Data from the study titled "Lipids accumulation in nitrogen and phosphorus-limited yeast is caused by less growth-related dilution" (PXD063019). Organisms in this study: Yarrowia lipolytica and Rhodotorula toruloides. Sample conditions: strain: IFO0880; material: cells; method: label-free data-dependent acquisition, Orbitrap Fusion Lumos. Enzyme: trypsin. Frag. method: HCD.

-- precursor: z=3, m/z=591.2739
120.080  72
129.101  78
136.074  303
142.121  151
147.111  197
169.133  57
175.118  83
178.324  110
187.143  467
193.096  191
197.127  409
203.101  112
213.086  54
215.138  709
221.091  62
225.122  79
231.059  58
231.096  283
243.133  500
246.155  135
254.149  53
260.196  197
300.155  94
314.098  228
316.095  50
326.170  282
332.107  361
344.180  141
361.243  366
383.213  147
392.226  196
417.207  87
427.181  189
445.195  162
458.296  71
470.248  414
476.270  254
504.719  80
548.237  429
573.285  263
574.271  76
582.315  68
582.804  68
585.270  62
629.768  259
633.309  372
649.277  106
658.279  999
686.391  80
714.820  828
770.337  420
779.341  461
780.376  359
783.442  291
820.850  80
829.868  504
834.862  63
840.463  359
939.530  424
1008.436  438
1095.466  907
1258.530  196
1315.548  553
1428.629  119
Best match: ITELGYSC(nem)FYSHAR
Certainty: 99%
Modified residues: N-ethylmaleimide on C8 | Calculated mass: 1770.8036 Da | Explained intensity: 69% | Bonds covered: 13 of 13 | Precursor neutral mass: 1770.800 Da | Order taken from the database: none
Peak labels:
120.080  imm. F
136.074  imm. Y
175.118  y1
187.143  a2
193.096  GY-CO internal
197.127  b2-H2O
203.101  TE-CO internal
213.086  TE-H2O internal
215.138  b2
221.091  GY internal
231.096  TE internal
246.155  y2
300.155  ELG internal
316.095  SC(nem) internal
326.170  b3-H2O
344.180  b3
383.213  y3
470.248  y4
504.719  y7++
548.237  y8++
585.270  p-H2O+++
629.768  y9++
633.309  y5
649.277  y10-H2O++
658.279  y10++
714.820  y11++
770.337  y12-H2O++
779.341  y12++
780.376  y6
820.850  y13-H2O++
829.868  y13++
1008.436  y7
1095.466  y8
1258.530  y9
1315.548  y10
1428.629  y11
Probable second peptide in the scan: IEVGPPMPLTK (2+), giving y1 147.111, b2 243.133, y3 361.243, y4 458.296, y6 686.391, y7 783.442, y8 840.463, y9 939.530